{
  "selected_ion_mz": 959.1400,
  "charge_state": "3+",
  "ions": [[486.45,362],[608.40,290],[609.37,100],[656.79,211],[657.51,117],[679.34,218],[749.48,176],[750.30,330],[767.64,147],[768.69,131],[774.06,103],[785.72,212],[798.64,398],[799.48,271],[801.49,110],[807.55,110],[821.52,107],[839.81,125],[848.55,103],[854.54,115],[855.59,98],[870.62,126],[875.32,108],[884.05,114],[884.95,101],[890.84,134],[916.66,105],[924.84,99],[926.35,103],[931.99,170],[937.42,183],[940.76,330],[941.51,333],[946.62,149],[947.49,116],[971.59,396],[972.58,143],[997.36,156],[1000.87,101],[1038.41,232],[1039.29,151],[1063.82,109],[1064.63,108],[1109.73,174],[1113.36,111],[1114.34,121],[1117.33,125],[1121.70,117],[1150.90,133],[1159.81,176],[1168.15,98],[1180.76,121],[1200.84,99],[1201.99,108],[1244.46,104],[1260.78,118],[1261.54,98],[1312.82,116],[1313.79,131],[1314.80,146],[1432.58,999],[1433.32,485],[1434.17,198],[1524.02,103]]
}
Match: LVAEVEAAALAAAGGSAAGSSGNEAAASTGTSR
Posterior probability: 90%
PTMs: none | Molecular formula: C116H195N37O48 | Error: +0.9 ppm | Bond coverage: 8 of 32 | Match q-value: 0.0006 | Protein: SAP domain-containing protein (CHLRE_09g394700v5, A0A2K3DD86) | Precursor neutral mass: 2874.398 Da | Residues the ladder does not order: L1-A9, L10-A12, G14-S21, G22-E24, S28-R33
Matched peaks:
ion	m/z
y6	608.40
y7	679.34
y8	750.30
y9	821.52
y12	1121.70
y20^2	848.55
y21^2	884.05
b9	854.54
b12	1109.73
b13	1180.76
b25^2	1063.82
y6 13C	609.37

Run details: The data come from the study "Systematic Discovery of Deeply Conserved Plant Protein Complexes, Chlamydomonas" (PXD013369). In terms of species, the sample is from Chlamydomonas reinhardtii. The peptides come from proteins digested with trypsin. Fragment m/z values are accurate only to about 0.5.